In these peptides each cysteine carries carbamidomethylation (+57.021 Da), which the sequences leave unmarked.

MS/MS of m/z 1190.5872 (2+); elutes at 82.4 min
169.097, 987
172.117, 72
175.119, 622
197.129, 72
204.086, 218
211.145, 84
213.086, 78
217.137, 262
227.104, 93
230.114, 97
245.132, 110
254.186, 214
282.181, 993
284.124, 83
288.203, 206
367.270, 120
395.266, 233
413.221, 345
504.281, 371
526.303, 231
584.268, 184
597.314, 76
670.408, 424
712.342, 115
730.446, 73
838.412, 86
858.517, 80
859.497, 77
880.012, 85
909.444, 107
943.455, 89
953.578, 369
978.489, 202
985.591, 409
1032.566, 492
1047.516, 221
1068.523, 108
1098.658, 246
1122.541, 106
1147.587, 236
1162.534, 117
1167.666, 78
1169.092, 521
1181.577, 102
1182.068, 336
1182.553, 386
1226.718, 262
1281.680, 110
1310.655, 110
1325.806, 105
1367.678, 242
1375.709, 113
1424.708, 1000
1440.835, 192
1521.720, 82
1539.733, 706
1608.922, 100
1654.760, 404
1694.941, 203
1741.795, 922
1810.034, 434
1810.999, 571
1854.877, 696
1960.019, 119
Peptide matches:
* MIPAIISDN[Deamidated]GGYDSSQLISELR (0.99)
Modifications: deamidation on N9
Formula: C102H166N26O37S
Precursor error: -1.2 ppm
Fragment matches:
y13 1424.71
int. IPA 282.18
int. PA 169.10
y16 1741.80
y14 1539.73
y17 1854.88
y1 175.12
y9 1032.57
y15 1654.76
y4 504.28
b4 413.22
prec-NH3++ 1182.07
a2 217.14
y12 1367.68
y10 1147.59
int. IPAI 395.27
b5 526.30
y2 288.20
b2 245.13
y11 1310.66
y20++ 1068.52
prec-H2O++ 1181.58
int. IP 211.15
y14-H2O 1521.72
y7 858.52
y6 730.45

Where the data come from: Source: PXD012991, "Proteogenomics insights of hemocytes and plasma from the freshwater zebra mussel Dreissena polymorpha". Sampled organism(s): Dreissena polymorpha. The peptides result from digestion with trypsin. Spectra were acquired on Q Exactive.